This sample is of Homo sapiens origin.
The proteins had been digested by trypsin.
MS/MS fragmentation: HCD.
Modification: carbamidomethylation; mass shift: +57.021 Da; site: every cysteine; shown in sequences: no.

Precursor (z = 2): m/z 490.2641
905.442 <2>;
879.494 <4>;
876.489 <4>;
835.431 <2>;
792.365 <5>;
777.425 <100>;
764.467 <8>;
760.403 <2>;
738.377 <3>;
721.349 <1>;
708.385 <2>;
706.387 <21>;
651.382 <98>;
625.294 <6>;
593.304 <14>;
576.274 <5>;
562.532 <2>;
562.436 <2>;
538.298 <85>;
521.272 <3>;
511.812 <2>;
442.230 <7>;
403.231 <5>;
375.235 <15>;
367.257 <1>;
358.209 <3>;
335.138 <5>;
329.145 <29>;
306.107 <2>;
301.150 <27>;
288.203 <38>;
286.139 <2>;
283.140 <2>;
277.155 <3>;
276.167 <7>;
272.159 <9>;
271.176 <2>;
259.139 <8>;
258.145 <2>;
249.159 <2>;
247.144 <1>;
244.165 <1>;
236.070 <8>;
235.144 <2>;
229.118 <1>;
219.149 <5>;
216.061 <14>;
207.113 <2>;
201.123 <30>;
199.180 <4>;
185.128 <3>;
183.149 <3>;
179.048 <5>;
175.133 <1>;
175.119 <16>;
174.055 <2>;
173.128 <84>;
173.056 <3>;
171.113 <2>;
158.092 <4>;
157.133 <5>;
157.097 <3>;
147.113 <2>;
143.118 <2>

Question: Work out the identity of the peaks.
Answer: 158.09 = y1-NH3+ | 173.13 = int(VT-CO) | 175.12 = y1+ | 201.12 = int(VT) | 216.06 = b2+ | 229.12 = int(DI) | 249.16 = int(IY-CO) | 259.14 = y2-NH3+ | 276.17 = y2+ | 277.16 = int(IY) | 301.15 = a3+ | 329.15 = b3+ | 358.21 = y3-NH3+ | 375.24 = y3+ | 442.23 = b4+ | 521.27 = y4-NH3+ | 538.30 = y4+ | 651.38 = y5+ | 764.47 = y6+ | 879.49 = y7+

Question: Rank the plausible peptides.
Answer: [+43.0058]-GDIIYVTR (prob. 0.99)

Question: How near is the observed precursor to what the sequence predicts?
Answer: Error in ppm: +0.2 (calculated m/z 490.2640).